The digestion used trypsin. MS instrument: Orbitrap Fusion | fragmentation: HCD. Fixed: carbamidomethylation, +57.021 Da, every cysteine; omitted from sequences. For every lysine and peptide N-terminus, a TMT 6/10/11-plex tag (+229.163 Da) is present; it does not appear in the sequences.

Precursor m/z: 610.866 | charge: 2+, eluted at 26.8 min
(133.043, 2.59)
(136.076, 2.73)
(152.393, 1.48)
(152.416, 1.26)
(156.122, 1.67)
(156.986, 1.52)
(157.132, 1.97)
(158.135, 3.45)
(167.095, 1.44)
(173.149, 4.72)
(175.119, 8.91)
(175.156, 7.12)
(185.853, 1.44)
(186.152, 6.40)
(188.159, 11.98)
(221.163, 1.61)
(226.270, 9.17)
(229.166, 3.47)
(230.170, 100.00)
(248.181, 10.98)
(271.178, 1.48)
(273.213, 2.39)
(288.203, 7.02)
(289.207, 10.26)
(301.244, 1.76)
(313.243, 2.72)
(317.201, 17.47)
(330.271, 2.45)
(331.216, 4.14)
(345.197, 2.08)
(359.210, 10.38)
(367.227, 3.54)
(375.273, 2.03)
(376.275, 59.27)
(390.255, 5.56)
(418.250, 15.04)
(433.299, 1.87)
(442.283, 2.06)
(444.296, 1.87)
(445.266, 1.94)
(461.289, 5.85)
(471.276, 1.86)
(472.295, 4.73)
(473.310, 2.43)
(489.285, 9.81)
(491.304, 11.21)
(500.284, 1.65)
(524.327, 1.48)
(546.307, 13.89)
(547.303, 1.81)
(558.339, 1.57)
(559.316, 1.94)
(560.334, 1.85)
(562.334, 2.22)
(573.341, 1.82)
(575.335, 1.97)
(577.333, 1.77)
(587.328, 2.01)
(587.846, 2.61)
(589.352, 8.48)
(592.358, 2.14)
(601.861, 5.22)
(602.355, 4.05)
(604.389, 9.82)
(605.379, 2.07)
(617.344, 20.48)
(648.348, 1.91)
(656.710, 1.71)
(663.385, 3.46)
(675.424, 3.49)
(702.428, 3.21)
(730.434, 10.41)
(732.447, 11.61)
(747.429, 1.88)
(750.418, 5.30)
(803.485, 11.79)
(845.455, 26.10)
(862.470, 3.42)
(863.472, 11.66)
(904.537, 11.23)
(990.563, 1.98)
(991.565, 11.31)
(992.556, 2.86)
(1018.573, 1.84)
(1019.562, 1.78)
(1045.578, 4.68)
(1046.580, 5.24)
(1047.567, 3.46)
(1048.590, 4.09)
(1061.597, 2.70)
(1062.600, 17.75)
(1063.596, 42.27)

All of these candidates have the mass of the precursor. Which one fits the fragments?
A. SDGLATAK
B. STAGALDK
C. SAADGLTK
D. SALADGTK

Answer: B
Per candidate, the matched b and y ions number 4 for A, 14 for B, 4 for C and 4 for D.

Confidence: firm, 99%
Peak labels:
whole tag: 230.17
a1: 289.21
b1: 317.20
y1: 376.28
a2: 390.26
b2: 418.25
a3: 461.29
b3-H2O: 471.28
b3: 489.29
y2: 491.30
b4: 546.31
a5: 589.35
prec-H2O(2+): 601.86
prec-NH3(2+): 602.36
y3: 604.39
b5: 617.34
y4: 675.42
b6: 730.43
y5: 732.45
y6: 803.49
b7: 845.46
y7: 904.54